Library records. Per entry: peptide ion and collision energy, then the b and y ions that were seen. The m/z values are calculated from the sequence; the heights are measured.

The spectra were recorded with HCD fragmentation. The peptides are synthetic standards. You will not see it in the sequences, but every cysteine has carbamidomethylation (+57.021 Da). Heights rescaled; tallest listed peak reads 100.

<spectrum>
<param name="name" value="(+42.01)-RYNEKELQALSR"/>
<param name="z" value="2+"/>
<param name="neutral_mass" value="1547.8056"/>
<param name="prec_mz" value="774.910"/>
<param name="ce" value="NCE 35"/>
<mzs>175.119 687.415 944.552 199.119 816.457 605.268 862.405 446.272 262.151 1350.701 574.331 1187.638 1073.595 733.363 1103.548 476.225 975.489 488.248 375.235 587.796 1174.585 431.706 1374.701 362.182 594.323 675.854 1287.669 472.780 644.338 552.278</mzs>
<intensities>100 80 79 75 66 55 43 39 36 34 33 32 31 25 21 19 19 17 16 13 13 10 10 9 9 9 8 6 6 5</intensities>
<label>"y1+" "y6+" "y8+" "b1+" "y7+" "b4+" "b6+" "y4+" "y2+" "y11+" "y5+" "y10+" "y9+" "b5+" "b8+" "b3+" "b7+" "b7++" "y3+" "b9++" "b9+" "b6++" "b11+" "b2+" "y10++" "y11++" "b10+" "y8++" "b10++" "b8++"</label>
</spectrum>

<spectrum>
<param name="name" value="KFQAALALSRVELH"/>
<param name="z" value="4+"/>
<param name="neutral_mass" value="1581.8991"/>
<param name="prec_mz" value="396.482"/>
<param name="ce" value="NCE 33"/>
<mzs>156.077 462.767 475.266 427.248 546.303 269.161 404.229 519.309 370.706 740.405 276.171 853.489 659.388 924.526 202.618</mzs>
<intensities>100 24 15 14 12 9 9 8 6 4 3 3 2 2 1</intensities>
<label>"y1+" "y8++" "b4+" "y7++" "b5+" "y2+" "b3+" "y9++" "y6++" "y6+" "b2+" "y7+" "b6+" "y8+" "b3++"</label>
</spectrum>

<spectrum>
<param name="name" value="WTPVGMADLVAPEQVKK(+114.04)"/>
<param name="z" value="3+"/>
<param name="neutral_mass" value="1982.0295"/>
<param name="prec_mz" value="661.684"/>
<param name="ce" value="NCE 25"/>
<mzs>848.459 842.473 421.740 913.510 288.134 457.259 971.466 858.381 261.156 389.251 750.398 1012.579 898.982 1070.534 1141.571 488.319 616.378 745.420 861.948 385.187 484.255 672.317 721.887 799.932 1240.690</mzs>
<intensities>100 73 60 31 28 27 14 10 7 7 7 7 5 5 4 3 3 3 3 2 2 2 2 2 2</intensities>
<label>"y15++" "y6+" "y6++" "y7+" "b2+" "y7++" "b9+" "b8+" "y1+" "y2+" "y13++" "y8+" "y16++" "b10+" "b11+" "y3+" "y4+" "y5+" "b16++" "b3+" "b4+" "b6+" "y12++" "y14++" "y10+"</label>
</spectrum>

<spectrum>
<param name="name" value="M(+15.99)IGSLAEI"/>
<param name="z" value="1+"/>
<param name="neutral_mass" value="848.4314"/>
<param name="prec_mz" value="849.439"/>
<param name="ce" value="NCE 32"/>
<mzs>261.127 405.180 318.148 589.301 518.264 718.344 445.266</mzs>
<intensities>100 82 76 23 14 14 5</intensities>
<label>"b2+" "b4+" "b3+" "b6+" "b5+" "b7+" "y4+"</label>
</spectrum>

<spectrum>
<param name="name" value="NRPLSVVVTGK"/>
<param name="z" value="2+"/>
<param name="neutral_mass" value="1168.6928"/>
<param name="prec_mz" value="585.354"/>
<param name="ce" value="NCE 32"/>
<mzs>766.457 305.182 865.525 204.134 667.389 966.573 147.113 404.250 383.732 899.556 271.151 1023.595 568.320 483.790 503.319 334.198 433.266 689.419 481.288 450.282 602.387</mzs>
<intensities>100 94 77 71 63 36 33 28 22 22 21 21 13 9 8 7 6 4 3 2 2</intensities>
<label>"b7+" "y3+" "b8+" "y2+" "b6+" "b9+" "y1+" "y4+" "b7++" "y9+" "b2+" "b10+" "b5+" "b9++" "y5+" "b6++" "b8++" "y7+" "b4+" "y9++" "y6+"</label>
</spectrum>

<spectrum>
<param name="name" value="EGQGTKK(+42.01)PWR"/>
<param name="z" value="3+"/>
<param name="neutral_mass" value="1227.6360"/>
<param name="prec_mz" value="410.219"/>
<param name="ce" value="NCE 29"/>
<mzs>458.251 457.764 628.357 175.119 378.729 361.198 229.629 550.304 429.253 756.452 314.682</mzs>
<intensities>100 24 19 15 14 11 10 9 5 5 2</intensities>
<label>"y3+" "y7++" "y4+" "y1+" "y5++" "y2+" "y3++" "y9++" "y6++" "y5+" "y4++"</label>
</spectrum>

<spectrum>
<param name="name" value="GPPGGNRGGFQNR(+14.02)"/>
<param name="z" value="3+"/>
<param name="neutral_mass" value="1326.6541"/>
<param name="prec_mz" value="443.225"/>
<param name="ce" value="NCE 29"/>
<mzs>587.297 538.771 155.081 510.260 189.135 692.347</mzs>
<intensities>100 10 9 2 1 1</intensities>
<label>"y11++" "y10++" "b2+" "y9++" "y1+" "y6+"</label>
</spectrum>

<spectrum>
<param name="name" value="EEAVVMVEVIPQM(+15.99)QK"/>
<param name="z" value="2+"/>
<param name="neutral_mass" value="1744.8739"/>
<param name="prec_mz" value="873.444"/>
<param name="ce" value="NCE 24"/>
<mzs>647.318 988.513 1218.622 760.402 1087.582 986.486 429.198 659.307 859.471 1317.691 887.418 528.266 330.130 758.375 1099.570 422.207 259.092 550.265 1416.759 275.171</mzs>
<intensities>100 33 30 24 23 21 19 18 18 18 16 15 12 12 11 3 2 2 2 1</intensities>
<label>"y5+" "y8+" "y10+" "y6+" "y9+" "b9+" "b4+" "b6+" "y7+" "y11+" "b8+" "b5+" "b3+" "b7+" "b10+" "y3+" "b2+" "y4+" "y12+" "y2+"</label>
</spectrum>

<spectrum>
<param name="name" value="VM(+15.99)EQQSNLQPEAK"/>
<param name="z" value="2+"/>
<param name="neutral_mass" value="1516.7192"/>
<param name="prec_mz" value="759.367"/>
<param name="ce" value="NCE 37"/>
<mzs>444.245 218.150 247.111 376.154 886.463 147.113 347.193 504.212 572.304 685.388 799.431 1014.521 1271.623 632.271 1142.580</mzs>
<intensities>100 37 25 9 7 6 6 4 4 3 3 3 3 2 1</intensities>
<label>"y4+" "y2+" "b2+" "b3+" "y8+" "y1+" "y3+" "b4+" "y5+" "y6+" "y7+" "y9+" "y11+" "b5+" "y10+"</label>
</spectrum>

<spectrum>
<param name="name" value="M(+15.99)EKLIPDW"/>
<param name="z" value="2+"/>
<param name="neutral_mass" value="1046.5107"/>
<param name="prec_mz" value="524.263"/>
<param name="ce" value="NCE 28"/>
<mzs>631.348 417.177 205.097 843.428 518.264 320.124 405.180 277.085 771.440 728.401 422.218 450.745</mzs>
<intensities>100 74 36 35 32 22 8 6 4 3 2 2</intensities>
<label>"b5+" "y3+" "y1+" "b7+" "b4+" "y2+" "b3+" "b2+" "y6+" "b6+" "b7++" "y7++"</label>
</spectrum>

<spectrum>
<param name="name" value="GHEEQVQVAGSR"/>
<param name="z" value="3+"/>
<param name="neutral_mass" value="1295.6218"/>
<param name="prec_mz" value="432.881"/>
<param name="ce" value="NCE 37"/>
<mzs>390.210 489.278 581.231 195.088 324.130 453.173 319.172 175.119 617.337 680.300 808.358 262.151 195.608</mzs>
<intensities>100 85 71 49 42 40 39 31 28 28 9 8 2</intensities>
<label>"y4+" "y5+" "b5+" "b2+" "b3+" "b4+" "y3+" "y1+" "y6+" "b6+" "b7+" "y2+" "y4++"</label>
</spectrum>